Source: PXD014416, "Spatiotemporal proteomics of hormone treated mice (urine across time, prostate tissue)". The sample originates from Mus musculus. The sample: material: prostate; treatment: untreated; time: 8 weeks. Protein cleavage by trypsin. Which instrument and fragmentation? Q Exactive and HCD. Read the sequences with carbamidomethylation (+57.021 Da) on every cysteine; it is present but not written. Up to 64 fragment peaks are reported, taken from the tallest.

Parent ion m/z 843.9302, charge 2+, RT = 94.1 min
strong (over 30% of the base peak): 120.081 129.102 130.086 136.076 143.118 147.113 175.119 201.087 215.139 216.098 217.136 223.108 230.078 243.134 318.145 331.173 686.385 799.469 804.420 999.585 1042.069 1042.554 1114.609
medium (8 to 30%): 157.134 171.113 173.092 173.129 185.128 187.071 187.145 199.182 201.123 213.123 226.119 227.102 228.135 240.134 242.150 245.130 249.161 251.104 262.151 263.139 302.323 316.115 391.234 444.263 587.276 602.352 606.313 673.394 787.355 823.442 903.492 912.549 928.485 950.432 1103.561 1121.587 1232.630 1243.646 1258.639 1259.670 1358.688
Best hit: GLGTDEDSILN(-nh3)LLTSR
Assignment confidence: 70%
Precursor neutral mass: 1685.846 Da
Peak annotations:
143.118,a2
171.113,b2
175.119,y1
228.135,b3
262.151,y2
686.385,y6
799.469,y7
912.549,y8
999.585,y9
1114.609,y10
1243.646,y11
1358.688,y12